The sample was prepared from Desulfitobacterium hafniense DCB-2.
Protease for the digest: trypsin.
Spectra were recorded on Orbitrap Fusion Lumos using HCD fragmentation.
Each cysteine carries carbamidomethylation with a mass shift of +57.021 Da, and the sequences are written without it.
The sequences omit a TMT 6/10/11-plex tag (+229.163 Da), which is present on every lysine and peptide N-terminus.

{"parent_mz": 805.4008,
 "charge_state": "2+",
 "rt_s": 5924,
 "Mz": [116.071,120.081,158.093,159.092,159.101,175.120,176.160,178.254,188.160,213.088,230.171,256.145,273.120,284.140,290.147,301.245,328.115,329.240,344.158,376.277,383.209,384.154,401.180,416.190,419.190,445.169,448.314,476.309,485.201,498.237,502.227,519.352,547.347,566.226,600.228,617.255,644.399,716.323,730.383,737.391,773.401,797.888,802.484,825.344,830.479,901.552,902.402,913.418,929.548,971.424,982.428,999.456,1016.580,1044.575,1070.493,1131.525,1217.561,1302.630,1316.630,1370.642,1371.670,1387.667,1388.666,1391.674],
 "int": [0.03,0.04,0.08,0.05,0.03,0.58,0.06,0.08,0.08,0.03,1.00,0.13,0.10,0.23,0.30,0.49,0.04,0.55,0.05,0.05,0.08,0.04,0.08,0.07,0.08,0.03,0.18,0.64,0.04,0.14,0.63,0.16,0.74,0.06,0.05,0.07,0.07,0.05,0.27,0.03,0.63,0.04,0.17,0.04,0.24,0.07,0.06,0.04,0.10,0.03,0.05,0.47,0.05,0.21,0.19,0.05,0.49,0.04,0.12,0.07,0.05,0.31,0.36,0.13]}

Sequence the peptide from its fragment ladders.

The 2+ precursor at m/z 805.4008 corresponds to a neutral mass of 1608.787 Da.

With water plus a proton (19.018) as the starting point, the y ladder from the C-terminus reads:
y1 175.120: +156.102 = R
y2 290.147: +115.027 = D
y3 419.190: +129.043 = E
y4 566.226: +147.036 = M(+15.99)
Step from the final y ion to the whole peptide (MH+): 1043.57 = a gap, not read here

Here is the b series, read from the N-terminus and starting from a proton (1.007):
b1 329.240: +328.233 = V with the terminal +229.16
b2 476.309: +147.069 = F
b3 547.347: +71.038 = A
b4 644.399: +97.052 = P
b5 830.479: +186.080 = W
b6 929.548: +99.069 = V
b7 1044.575: +115.027 = D

Peptide: VFAPWVDM[Oxidation]EDR | calculated mass: 1608.781 Da.

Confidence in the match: 99%
Assignments: 175.120 -> y1, 290.147 -> y2, 419.190 -> y3, 566.226 -> y4, 329.240 -> b1, 476.309 -> b2, 547.347 -> b3, 644.399 -> b4, 830.479 -> b5, 929.548 -> b6, 1044.575 -> b7, 158.093 -> y1-NH3, 273.120 -> y2-NH3, 401.180 -> y3-H2O, 502.227 -> y4-CH4SO, 617.255 -> y5-CH4SO, 716.323 -> y6-CH4SO, 902.402 -> y7-CH4SO, 999.456 -> y8-CH4SO, 1070.493 -> y9-CH4SO, 1217.561 -> y10-CH4SO, 301.245 -> a1, 448.314 -> a2, 519.352 -> a3, 802.484 -> a5, 901.552 -> a6, 1016.580 -> a7, 773.401 -> precursor-CH4SO++, 256.145 -> int(PW-CO), 284.140 -> int(PW), 383.209 -> int(PWV), 498.237 -> int(PWVD), 120.081 -> imm(F), 159.092 -> imm(W), 230.171 -> whole tag